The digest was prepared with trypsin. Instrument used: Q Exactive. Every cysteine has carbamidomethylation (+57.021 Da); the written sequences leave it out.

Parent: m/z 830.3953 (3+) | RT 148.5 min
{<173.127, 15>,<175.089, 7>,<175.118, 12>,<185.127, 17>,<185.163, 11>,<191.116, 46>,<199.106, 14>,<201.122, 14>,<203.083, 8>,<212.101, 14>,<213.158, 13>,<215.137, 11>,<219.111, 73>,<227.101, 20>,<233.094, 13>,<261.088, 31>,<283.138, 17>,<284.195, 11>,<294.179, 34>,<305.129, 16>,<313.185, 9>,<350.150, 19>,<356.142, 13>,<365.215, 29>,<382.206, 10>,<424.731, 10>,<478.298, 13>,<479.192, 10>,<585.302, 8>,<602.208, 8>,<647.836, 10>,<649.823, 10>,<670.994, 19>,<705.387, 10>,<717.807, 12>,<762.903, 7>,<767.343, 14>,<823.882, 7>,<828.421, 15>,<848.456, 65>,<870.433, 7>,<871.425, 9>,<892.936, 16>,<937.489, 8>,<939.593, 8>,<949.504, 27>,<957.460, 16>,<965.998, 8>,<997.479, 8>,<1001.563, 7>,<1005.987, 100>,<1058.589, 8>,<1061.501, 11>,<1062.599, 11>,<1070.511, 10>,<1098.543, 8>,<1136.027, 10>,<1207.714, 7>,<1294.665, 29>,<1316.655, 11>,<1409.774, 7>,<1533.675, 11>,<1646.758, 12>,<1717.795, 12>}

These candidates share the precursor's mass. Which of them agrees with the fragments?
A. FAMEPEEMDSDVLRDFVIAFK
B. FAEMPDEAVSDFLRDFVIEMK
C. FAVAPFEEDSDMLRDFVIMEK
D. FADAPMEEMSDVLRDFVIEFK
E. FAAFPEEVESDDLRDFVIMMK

Option A: FAMEPEEMDSDVLRDFVIAFK. b and y ions with a match: 16 for A, 5 for B, 2 for C, 3 for D and 2 for E.

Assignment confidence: firm, 99%
Ion assignments: 1005.987 -> y17 2+ | 219.111 -> b2 | 191.116 -> a2 | 294.179 -> y2 | 261.088 -> int ME | 365.215 -> y3 | 227.101 -> int EP | 350.150 -> b3 | 185.127 -> int IA | 957.460 -> y16 2+ | 892.936 -> y15 2+ | 828.421 -> y14 2+ | 199.106 -> int EP-CO | 356.142 -> int EPE | 478.298 -> y4 | 213.158 -> int VL | 233.094 -> int ME-CO | 185.163 -> int VL-CO | 284.195 -> int VIA | 1061.501 -> y18-H2O 2+ | 1070.511 -> y18 2+ | 479.192 -> b4 | 705.387 -> y12 2+ | 1136.027 -> y19 2+ | 997.479 -> y17-NH3 2+ | 602.208 -> int PEEMD | 203.083 -> int AM | 175.089 -> int AM-CO | 1207.714 -> y10 | 762.903 -> y13 2+ | 1409.774 -> y12